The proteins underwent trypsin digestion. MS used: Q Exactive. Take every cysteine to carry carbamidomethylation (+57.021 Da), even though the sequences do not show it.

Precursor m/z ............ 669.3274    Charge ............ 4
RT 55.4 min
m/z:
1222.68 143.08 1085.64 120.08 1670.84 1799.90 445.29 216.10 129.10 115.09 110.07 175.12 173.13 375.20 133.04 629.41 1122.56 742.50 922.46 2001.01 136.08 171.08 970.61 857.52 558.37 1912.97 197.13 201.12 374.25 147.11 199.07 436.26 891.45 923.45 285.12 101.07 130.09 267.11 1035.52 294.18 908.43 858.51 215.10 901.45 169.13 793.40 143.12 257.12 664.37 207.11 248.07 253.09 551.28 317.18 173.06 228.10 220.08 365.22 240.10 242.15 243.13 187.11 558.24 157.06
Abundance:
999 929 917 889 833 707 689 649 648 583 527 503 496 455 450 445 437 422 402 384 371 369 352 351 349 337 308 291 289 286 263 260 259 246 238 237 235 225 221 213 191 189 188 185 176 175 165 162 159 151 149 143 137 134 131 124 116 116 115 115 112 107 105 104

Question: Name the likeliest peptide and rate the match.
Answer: AAVDGTCSIEGDEFHDIDIAIAAKR
Assignment confidence: near certain, 99%

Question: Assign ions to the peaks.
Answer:
110.07 → imm. H
115.09 → a2
120.08 → imm. F
133.04 → imm. C(cam)
143.08 → b2
173.06 → DG internal
173.13 → SI-28 internal
175.12 → y1
187.11 → VD-28 internal
201.12 → SI internal
215.10 → VD internal
220.08 → CS-28 internal
242.15 → b3
243.13 → IE internal
248.07 → CS internal
253.09 → HD internal
374.25 → y3
445.29 → y4
558.37 → y5
629.41 → y6
742.50 → y7
857.52 → y8
891.45 → y16-18^2
970.61 → y9
1085.64 → y10
1222.68 → y11
1670.84 → y15
1799.90 → y16
1912.97 → y17

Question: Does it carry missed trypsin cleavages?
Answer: No cut occurred after K24, so the count is 1.

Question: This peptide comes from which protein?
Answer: CoA transferase subunit A (FUT82_03415, A0AAE6M768, Treponema phagedenis), residues 184 to 208 (other genes whose proteins hold it: 1).

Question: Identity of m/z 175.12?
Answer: m/z 175.12 is assigned as y1, that is, the last residue (R), charge 1+.